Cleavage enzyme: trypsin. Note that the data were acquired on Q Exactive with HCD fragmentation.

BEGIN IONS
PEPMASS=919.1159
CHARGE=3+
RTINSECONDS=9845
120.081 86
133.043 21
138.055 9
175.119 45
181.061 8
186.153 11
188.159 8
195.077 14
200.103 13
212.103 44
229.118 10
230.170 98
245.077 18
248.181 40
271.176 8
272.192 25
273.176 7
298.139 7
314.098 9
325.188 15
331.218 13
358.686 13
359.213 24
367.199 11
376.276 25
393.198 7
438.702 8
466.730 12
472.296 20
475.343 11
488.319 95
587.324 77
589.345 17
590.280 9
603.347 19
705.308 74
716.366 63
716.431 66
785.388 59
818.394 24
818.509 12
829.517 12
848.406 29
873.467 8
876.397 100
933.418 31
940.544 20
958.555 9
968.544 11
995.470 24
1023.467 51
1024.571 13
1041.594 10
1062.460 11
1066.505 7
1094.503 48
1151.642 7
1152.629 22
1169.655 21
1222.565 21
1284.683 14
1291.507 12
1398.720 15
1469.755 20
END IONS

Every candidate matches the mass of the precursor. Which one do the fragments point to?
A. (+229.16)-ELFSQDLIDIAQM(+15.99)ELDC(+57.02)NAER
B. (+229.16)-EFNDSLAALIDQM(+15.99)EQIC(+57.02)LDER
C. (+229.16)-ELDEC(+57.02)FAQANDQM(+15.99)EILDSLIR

C = (+229.16)-ELDEC(+57.02)FAQANDQM(+15.99)EILDSLIR. In terms of matched b and y ions, the counts are 3 for A, 2 for B and 14 for C.

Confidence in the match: very likely, 90%
Peak identities:
* 175.119 = y1
* 488.319 = y4
* 603.347 = y5
* 716.431 = y6
* 829.517 = y7
* 958.555 = y8
* 359.213 = b1
* 472.296 = b2
* 587.324 = b3
* 716.366 = b4
* 876.397 = b5
* 1023.467 = b6
* 1094.503 = b7
* 1222.565 = b8
* 271.176 = y2-NH3
* 940.544 = y8-H2O
* 1041.594 = y9-CH4SO
* 1169.655 = y10-CH4SO
* 1284.683 = y11-CH4SO
* 1398.720 = y12-CH4SO
* 1469.755 = y13-CH4SO
* 331.218 = a1
* 848.406 = a5
* 995.470 = a6
* 1066.505 = a7
* 200.103 = int. AQ
* 229.118 = int. LD
* 245.077 = int. DE
* 120.081 = immonium F
* 133.043 = immonium C(cam)
* 230.170 = cleaved tag